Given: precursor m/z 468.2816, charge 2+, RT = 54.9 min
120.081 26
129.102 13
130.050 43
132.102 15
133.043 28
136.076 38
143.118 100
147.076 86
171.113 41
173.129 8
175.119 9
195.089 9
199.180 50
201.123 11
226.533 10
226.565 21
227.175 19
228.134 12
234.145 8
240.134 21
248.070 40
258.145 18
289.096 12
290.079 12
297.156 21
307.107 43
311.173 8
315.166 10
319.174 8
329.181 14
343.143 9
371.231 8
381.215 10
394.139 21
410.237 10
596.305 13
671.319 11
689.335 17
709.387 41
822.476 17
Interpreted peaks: immonium F 120.08; y1-H2O 129.10; a2 199.18; b2 227.18; y2 234.15; int. LNT-H2O 311.17; int. LNT 329.18; y3 381.22; y5 596.31; y6 709.39; y7 822.48
Peptide call: ILLNTFSK
Estimated confidence: 0.85
Other contenders: none close
Modifications: none; Formula: C44H74N10O12; Monoisotopic mass: 934.5488 Da; Mass error: -0.1 ppm; Bond coverage: 5 of 7; Protein match: Transcriptional regulator with HTH domain and aminotransferase domain (Ferpe_0343, H9UAE1); Measured neutral mass: 934.549 Da; Specificity: one end was not made by the enzyme; Order not fixed by the main ion series: N4-T5, S7-K8

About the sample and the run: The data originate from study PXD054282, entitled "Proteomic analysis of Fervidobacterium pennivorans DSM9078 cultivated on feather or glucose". The sample under study is from Fervidobacterium pennivorans DSM 9078. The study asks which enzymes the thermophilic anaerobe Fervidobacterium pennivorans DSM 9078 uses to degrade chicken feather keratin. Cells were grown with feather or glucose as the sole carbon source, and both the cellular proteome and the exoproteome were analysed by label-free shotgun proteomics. Sample conditions: strain: DSM 9078; genome: CP003260. The protease used was trypsin. The experiment used Orbitrap Exploris 480 as its mass spectrometer.